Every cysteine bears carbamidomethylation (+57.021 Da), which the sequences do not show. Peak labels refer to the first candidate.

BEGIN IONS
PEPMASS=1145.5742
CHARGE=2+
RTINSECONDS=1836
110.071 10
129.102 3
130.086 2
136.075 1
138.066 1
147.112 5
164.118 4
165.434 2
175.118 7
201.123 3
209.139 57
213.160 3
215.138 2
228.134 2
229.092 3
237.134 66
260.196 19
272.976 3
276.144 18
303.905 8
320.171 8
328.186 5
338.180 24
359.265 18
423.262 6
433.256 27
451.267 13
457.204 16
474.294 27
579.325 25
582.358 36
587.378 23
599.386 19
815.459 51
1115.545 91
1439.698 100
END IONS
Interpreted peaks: 110.071 [immonium H] | 129.102 [y1-H2O] | 130.086 [y1-NH3] | 136.075 [immonium Y] | 147.112 [y1] | 201.123 [VT internal] | 209.139 [a2] | 213.160 [VL internal] | 215.138 [TI internal] | 228.134 [IN internal] | 229.092 [NN internal] | 237.134 [b2] | 260.196 [y2] | 320.171 [b3-H2O] | 328.186 [IDV internal] | 338.180 [b3] | 359.265 [y3] | 433.256 [b4-H2O] | 451.267 [b4] | 457.204 [NNID internal] | 474.294 [y4] | 579.325 [b5] | 587.378 [y5] | 815.459 [y7] | 1115.545 [b10] | 1439.698 [y12]
Suggested sequence: HVTIQNGTTYSCINNIDVLK 99%
Modified residues: only the fixed ones
Formula: C98H160N28O33S
Monoisotopic mass: 2289.1423 Da
From protein: pyruvate decarboxylase (PPAR00522_LOCUS19080, A0A7S0VED7)
Measured neutral mass: 2289.134 Da

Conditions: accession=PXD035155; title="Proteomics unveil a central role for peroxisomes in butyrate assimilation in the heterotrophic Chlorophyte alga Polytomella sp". Sample from Polytomella sp. SAG 198.80. Digestion was done with trypsin. Source instrument: Q Exactive HF.